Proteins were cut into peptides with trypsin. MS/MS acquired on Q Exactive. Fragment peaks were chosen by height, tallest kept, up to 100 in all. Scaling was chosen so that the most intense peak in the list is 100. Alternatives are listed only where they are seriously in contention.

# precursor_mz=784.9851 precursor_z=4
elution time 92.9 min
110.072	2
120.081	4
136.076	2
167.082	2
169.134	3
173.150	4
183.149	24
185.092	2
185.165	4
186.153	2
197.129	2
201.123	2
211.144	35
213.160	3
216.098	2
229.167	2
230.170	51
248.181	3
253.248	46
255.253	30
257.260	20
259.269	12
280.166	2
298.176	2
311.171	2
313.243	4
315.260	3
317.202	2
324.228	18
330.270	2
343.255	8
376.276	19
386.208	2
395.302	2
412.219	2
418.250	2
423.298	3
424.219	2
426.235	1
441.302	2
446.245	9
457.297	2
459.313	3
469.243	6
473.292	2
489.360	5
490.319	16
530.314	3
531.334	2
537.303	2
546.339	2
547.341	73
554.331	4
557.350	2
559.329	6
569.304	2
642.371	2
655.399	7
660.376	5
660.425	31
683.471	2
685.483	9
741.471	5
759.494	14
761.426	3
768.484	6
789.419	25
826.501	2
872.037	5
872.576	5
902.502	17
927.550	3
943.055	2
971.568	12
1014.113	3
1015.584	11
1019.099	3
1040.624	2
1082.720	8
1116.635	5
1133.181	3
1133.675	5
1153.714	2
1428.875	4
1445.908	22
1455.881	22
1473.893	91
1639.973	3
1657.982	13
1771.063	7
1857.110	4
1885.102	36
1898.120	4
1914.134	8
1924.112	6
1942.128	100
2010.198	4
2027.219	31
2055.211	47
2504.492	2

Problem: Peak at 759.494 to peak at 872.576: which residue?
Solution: They sit 113.082 apart, and that matches leucine or isoleucine (L/I) (residue mass 113.084).

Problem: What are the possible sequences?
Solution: [+229.1629]-SELTELLTK[+229.1629]PSLNGIPLLVLGNK[+229.1629]
Confidence: 99%
Alternatives: n/a

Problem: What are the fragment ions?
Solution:
ion	m/z
b14	1942.128
b9	1473.893
y3	547.341
cleaved tag	230.170
b15	2055.211
b13	1885.102
internal-IP	211.144
a15	2027.219
y4	660.425
b5	789.419
internal-IP-28	183.149
b9-18	1455.881
y1	376.276
internal-IPL	324.228
b6	902.502
y2	490.319
y5	759.494
b11	1657.982
b14^2	971.568
b7	1015.584
internal-LLTK[+229.1629]	685.483
b2	446.245
a14	1914.134
y8	1082.720
b12	1771.063
internal-PSLNG	469.243
b3	559.329
b14-18	1924.112
b4	660.376
b8	1116.635
b17^2 M+1	1133.675
y6	872.576
internal-LV-28	185.165
a13	1857.110
b15-18^2	1019.099
internal-TK[+229.1629]	459.313
b17^2	1133.181
a5	761.426
internal-LV	213.160
b11-18	1639.973
y3-17	530.314
internal-PLLV	423.298
internal-PSL-18	280.166
b4-18	642.371
b13^2	943.055
internal-PS	185.092
a2	418.250
internal-PSL	298.176
b1	317.202
internal-PSLN	412.219
internal-SL	201.123
internal-PS-18	167.082
internal-TK[+229.1629]-18	441.302
y2-17	473.292
a3	531.334

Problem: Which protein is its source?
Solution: ADP-ribosylation factor-like protein 8c (KIW84_021510, A0A9D4YBV6, Pisum sativum), residues 108 to 130.

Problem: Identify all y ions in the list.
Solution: y1, y2, y3, y4, y5, y6 and y8.